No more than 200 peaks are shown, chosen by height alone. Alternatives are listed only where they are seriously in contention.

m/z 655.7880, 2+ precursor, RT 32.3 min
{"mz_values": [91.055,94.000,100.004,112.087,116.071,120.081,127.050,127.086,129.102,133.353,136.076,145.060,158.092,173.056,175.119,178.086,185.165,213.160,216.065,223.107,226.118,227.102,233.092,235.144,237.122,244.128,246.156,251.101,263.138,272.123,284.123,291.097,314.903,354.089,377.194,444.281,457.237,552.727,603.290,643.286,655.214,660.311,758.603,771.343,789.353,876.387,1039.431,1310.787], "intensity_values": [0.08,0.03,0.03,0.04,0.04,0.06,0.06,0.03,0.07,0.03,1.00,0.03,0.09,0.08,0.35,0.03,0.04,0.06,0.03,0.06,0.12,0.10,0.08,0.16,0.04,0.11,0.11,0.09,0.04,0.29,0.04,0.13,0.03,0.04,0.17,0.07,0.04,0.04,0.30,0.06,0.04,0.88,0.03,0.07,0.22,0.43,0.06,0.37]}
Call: GDVYSEGPEMAR
Confidence in the match: 99%
Modifications: none; Theoretical neutral mass: 1309.5609 Da; Precursor error: +0.4 ppm; Explained intensity: 75%; Protein: FMN dependent NADH:quinone oxidoreductase (azoR2, A0A0B6AMY2); Protein's organism: Priestia megaterium; Neutral mass: 1309.561 Da
Ions assigned: Imm-R-NH3 at 112.087, Imm-Y at 136.076, a2 at 145.060, y1-NH3 at 158.092, b2 at 173.056, y1 at 175.119, internal YS-CO at 223.107, internal PE at 227.102, internal YS-H2O at 233.092, internal VY-CO at 235.144, a3 at 244.128, y2 at 246.156, internal YS at 251.101, internal VY at 263.138, b3 at 272.123, internal EGP at 284.123, y3 at 377.194, y5 at 603.290, y6-NH3 at 643.286, y6 at 660.311, y7-H2O at 771.343, y7 at 789.353, y8 at 876.387

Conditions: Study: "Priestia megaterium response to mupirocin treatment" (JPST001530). The sample was prepared from Priestia megaterium NBRC 15308 = ATCC 14581. Experimental condition: strain: NBRC 15308 (ATCC 14581). Protein cleavage by trypsin. MS/MS acquired on Q Exactive.